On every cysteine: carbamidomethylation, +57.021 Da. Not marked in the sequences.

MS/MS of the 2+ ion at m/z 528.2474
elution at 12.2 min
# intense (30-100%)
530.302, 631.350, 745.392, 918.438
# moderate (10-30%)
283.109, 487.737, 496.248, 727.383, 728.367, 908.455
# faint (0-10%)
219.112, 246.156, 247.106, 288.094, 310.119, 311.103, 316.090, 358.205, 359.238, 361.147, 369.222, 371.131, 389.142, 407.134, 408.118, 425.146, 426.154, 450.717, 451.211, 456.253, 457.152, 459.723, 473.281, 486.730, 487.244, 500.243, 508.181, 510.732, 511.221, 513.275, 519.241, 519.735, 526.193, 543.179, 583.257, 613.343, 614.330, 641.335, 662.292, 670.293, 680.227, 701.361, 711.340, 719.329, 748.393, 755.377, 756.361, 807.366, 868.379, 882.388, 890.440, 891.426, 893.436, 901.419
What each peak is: 246.156 [y2], 359.238 [y3], 473.281 [y4], 530.302 [y5], 631.350 [y6], 745.392 [y7], 908.455 [y8], 311.103 [b2], 425.146 [b3], 526.193 [b4], 456.253 [y4-NH3], 513.275 [y5-NH3], 613.343 [y6-H2O], 727.383 [y7-H2O], 728.367 [y7-NH3], 890.440 [y8-H2O], 891.426 [y8-NH3], 247.106 [b2-CH4SO], 361.147 [b3-CH4SO], 407.134 [b3-H2O], 408.118 [b3-NH3], 508.181 [b4-H2O], 680.227 [b6-NH3], 283.109 [a2], 496.248 [prec-CH4SO^2], 519.241 [prec-H2O^2], 519.735 [prec-NH3^2]
Peptide: M[Oxidation]YNTGNIAR, confident
Modified residues: oxidation on M1 | Chemical formula: C43H70N14O15S | Cleavages seen: 7 of 8 | Protein: Olfactomedin-4 (OLFM4, Q6UX06) | Location: 342-350 | Organism: Homo sapiens | Specificity: one end was not made by the enzyme

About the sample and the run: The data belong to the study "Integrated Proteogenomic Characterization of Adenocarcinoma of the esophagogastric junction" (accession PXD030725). The specimen is from Homo sapiens. The sample: material: esophagogastric junction tissue. Proteolytic enzyme: trypsin. MS used: autoflex.